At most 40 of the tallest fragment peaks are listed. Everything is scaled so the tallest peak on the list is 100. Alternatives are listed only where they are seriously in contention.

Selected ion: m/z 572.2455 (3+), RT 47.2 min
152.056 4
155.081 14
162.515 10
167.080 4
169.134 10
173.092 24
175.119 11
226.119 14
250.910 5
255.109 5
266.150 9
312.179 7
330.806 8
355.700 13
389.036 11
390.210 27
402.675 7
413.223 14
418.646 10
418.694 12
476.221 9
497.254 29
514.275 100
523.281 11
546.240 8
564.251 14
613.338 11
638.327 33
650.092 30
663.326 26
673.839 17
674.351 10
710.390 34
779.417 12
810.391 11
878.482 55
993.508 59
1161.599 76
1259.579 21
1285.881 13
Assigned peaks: 175.119: y1; 312.179: y2; 413.223: y3; 514.275: y4; 613.338: y5; 710.390: y6; 355.700: y6++; 546.240: y9++; 173.092: b2; 497.254: y4-NH3; 779.417: y7-H3PO4; 390.210: y7-H3PO4++; 878.482: y8-H3PO4; 993.508: y9-H3PO4; 1259.579: y11-H3PO4; 155.081: b2-H2O; 226.119: b3-H2O
Peptide matches:
1. ATANS(ph)VDVS(ph)PVTTHR	85%
2. AT(ph)ANSVDVS(ph)PVTTHR	15%
Modified residues: phosphorylation on S5 and phosphorylation on S9 | Chemical formula: C64H109N21O30P2 | Calculated mass: 1713.7124 Da | Precursor mass error: +1.3 ppm | Matched intensity: 57% | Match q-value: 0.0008 | From protein: Drebrin (dbn1, A0A6P6IUM6) | Neutral mass: 1713.715 Da

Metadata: The sample analysed here came from Carassius carassius. Experimental condition: material: brain; extract: phosphopeptides (TiO2 enrichment). The proteins had been digested by trypsin. Spectra from Q Exactive.